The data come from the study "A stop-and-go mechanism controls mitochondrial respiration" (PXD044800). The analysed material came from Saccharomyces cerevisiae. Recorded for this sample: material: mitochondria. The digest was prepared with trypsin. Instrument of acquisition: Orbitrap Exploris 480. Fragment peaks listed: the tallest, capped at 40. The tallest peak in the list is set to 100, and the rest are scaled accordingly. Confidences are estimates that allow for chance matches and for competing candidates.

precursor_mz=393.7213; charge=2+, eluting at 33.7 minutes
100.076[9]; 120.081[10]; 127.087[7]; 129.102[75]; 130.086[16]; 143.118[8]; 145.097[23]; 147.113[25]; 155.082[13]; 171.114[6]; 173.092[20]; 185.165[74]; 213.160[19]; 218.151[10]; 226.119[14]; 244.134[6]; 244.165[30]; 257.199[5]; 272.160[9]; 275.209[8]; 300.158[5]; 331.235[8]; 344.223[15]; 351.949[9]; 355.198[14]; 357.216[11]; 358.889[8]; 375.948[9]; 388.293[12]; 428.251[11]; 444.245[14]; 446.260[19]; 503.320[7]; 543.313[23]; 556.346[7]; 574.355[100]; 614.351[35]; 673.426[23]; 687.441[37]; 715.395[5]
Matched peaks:
m/z 147.113: y1+ +K
m/z 244.165: y2+ +P
m/z 543.313: y4+ +LE[Carbamidomethyl]
m/z 272.160: y4++
m/z 614.351: y5+ +A
m/z 715.395: y6+ +T
m/z 173.092: b2+ +AT
m/z 357.216: b4+ +AL
m/z 129.102: y1-H2O+
m/z 130.086: y1-NH3+
m/z 155.082: b2-H2O+
m/z 226.119: b3-H2O+
m/z 145.097: a2+
Plausible peptides:
1. ATALE[Carbamidomethyl]PK [75%]